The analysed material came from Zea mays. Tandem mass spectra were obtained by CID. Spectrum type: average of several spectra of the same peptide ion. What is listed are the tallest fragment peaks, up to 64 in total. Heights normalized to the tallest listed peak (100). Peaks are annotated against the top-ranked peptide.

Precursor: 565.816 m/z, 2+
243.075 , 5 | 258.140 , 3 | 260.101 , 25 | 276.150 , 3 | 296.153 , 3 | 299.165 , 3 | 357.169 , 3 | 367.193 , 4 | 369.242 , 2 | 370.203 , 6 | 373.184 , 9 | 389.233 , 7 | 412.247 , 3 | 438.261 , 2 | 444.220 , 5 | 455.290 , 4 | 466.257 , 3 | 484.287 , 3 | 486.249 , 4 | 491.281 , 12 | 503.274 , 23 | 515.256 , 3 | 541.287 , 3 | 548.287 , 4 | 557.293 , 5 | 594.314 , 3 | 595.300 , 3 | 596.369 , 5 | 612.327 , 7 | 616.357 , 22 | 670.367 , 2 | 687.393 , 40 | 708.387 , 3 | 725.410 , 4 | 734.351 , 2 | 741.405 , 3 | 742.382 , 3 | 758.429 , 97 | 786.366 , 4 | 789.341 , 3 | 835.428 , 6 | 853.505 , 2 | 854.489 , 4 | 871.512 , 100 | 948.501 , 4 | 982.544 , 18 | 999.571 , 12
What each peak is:
  276.150 y(2)+
  389.233 y(3)+
  503.274 y(4)+
  616.357 y(5)+
  687.393 y(6)+
  758.429 y(7)+
  871.512 y(8)+
  999.571 y(9)+
  260.101 b(2)+
  373.184 b(3)+
  444.220 b(4)+
  515.256 b(5)+
  742.382 b(7)+
  258.140 y(2)-H2O+
  486.249 y(4)-NH3+
  670.367 y(6)-NH3+
  741.405 y(7)-NH3+
  853.505 y(8)-H2O+
  854.489 y(8)-NH3+
  982.544 y(9)-NH3+
  491.281 y(9)-H2O++
  243.075 b(2)-NH3+
  557.293 p-NH3++
  299.165 internal AIN
  357.169 internal NLE
  369.242 internal IAAI
  370.203 internal AAIN
  412.247 internal AINL
Candidate: MQIAAINLEK
ID confidence: 99%
Mods: none | Calculated mass: 1129.6165 Da | Bonds covered: 8 of 9